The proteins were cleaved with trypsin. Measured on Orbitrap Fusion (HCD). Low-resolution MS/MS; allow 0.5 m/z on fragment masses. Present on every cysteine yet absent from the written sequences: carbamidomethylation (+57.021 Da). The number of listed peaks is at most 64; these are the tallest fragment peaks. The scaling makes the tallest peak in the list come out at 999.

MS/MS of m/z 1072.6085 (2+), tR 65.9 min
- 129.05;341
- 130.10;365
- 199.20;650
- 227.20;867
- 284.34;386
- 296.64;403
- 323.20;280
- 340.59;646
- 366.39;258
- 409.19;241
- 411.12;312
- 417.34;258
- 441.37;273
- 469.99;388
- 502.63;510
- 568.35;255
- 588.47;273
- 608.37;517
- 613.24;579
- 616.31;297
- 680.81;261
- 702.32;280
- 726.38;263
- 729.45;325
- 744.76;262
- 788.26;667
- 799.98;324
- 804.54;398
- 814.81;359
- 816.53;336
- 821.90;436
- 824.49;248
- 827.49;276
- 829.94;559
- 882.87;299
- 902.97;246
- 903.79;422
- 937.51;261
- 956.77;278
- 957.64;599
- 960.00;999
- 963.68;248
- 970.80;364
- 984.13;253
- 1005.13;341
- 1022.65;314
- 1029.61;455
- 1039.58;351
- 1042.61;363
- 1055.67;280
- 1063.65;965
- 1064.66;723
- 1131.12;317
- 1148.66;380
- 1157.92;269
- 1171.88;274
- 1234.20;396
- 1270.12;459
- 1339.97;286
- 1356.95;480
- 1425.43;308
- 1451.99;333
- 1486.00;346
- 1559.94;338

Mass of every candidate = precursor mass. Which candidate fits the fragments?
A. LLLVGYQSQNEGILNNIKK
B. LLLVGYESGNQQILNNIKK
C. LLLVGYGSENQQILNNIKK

Option B. Matched b and y fragment ions: 9 for A, 13 for B and 10 for C.

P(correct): 99%
What each peak is: 199.20 (a2), 227.20 (b2), 340.59 (b3), 502.63 (y4), 616.31 (y5), 729.45 (y6), 902.97 (y16^2), 960.00 (y17^2), 970.80 (y8), 1063.65 (precursor-H2O^2), 1157.92 (b11-NH3), 1270.12 (y11), 1339.97 (y12-NH3), 1356.95 (y12), 1486.00 (y13)